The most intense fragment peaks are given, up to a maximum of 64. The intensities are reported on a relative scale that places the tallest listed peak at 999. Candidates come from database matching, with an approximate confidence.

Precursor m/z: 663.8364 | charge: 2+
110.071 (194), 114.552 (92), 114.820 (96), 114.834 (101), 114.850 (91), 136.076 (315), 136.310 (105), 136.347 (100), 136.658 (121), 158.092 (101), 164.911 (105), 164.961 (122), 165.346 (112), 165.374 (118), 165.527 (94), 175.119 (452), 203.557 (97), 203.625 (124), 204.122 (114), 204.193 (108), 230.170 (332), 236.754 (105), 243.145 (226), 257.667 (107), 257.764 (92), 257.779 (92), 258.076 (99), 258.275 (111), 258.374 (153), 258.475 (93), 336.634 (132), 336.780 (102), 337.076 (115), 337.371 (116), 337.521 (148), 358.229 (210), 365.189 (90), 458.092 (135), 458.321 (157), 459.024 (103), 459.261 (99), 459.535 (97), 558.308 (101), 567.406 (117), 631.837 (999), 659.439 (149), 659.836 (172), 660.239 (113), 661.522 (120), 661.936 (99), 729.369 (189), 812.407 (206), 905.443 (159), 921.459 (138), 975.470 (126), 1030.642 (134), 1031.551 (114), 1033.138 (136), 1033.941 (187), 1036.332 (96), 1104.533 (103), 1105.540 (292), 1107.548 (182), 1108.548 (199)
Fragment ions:
- 175.119: y1+
- 358.229: b1+
- 558.308: b3+
- 729.369: b5+
- 158.092: y1-NH3+
- 905.443: y8-CH4SO+
- 812.407: b6-CH4SO+
- 975.470: b7-CH4SO+
- 631.837: precursor-CH4SO++
- 136.076: immonium Y
- 230.170: tag ion
ID: (tmt)-QAENGM(ox)YIR
Match confidence: 90%
Modified residues: a TMT 6/10/11-plex tag on the N-terminus and oxidation on M6
Calculated mass: 1325.6601 Da
Intensity explained: 33%
Taxon: Mus musculus
Residues whose order the peaks leave open: A2-E3, N4-G5, M6-I8

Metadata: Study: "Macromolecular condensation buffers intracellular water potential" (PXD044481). The sample analysed here came from Mus musculus. The protein sample was treated with trypsin for digestion. Instrument: Q Exactive; fragmentation: HCD.